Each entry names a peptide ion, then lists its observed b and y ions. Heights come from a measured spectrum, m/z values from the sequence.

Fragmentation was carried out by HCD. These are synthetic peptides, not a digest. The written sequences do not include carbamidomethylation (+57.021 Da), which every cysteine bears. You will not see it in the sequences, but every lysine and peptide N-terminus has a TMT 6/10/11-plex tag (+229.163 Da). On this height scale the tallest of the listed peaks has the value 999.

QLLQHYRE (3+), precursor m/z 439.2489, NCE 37
302.6455 110 y4²⁺
304.1616 80 y2
358.2288 999 b1
467.2249 290 y3
471.3128 839 b2
584.3969 240 b3
604.2838 360 y4
712.4555 70 b4
732.3423 170 y5
845.4265 30 y6
958.5105 10 y7

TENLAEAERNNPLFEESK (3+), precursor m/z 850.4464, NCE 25
376.2757 333 y1
463.3078 666 y2
721.3929 333 y4
731.8962 666 y10²⁺
736.3705 333 b11²⁺
831.9361 999 y12²⁺
868.4614 333 y5
887.4672 666 b6
914.9732 333 b14²⁺
979.4945 666 b15²⁺
1044.0157 666 b16²⁺
1045.5394 666 y16²⁺
1078.5981 333 y7
1087.5469 666 b8

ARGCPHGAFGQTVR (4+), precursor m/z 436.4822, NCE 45
175.1190 999 y1
229.1579 160 b2²⁺
257.6686 170 b3²⁺
274.1874 230 y2
301.2073 110 b1
303.4956 450 b6³⁺
322.5027 100 b7³⁺
337.6839 779 b4²⁺
346.1818 10 b8³⁺
375.2350 300 y3
386.2103 599 b5²⁺
454.7397 440 b6²⁺
457.3084 40 b2
483.2505 509 b7²⁺
503.2936 120 y4
514.3299 170 b3
518.7690 80 b8²⁺
560.3151 539 y5
615.2958 40 y11²⁺
674.3605 120 b4
707.3835 180 y6
771.4133 70 b5
778.4206 30 y7
835.4421 40 y8

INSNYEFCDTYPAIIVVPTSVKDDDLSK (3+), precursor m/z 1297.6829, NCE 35
343.2543 260 b1
376.2757 210 y1
457.2972 110 b2
463.3078 110 y2
544.3292 80 b3
576.3918 250 y3
658.3721 170 b4
691.4188 170 y4
732.9191 40 y9²⁺
806.4457 140 y5
821.4355 240 b5
831.9694 659 y11²⁺
881.5035 230 y12²⁺
921.4727 130 y6
931.0378 80 y13²⁺
950.4781 659 b6
987.5798 80 y14²⁺
1097.5465 539 b7
1128.1667 130 y17²⁺
1257.5771 190 b8
1278.7306 150 y7
1372.6041 340 b9
1377.7990 60 y8
1464.8311 70 y9
1473.6517 320 b10
1565.8787 80 y10
1636.7151 519 b11
1662.9314 999 y11
1761.9999 190 y12
1804.8049 70 b13
1861.0682 150 y13
1974.1523 80 y14

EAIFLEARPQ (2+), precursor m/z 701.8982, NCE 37
244.1292 40 y2
359.2128 599 b1
400.2303 270 y3
430.2499 579 b2
471.2674 999 y4
543.3340 749 b3
600.3100 100 y5
690.4024 969 b4
713.3940 190 y6
803.4865 599 b5
860.4625 460 y7
932.5291 999 b6
973.5466 250 y8
1003.5662 400 b7
1044.5836 629 y9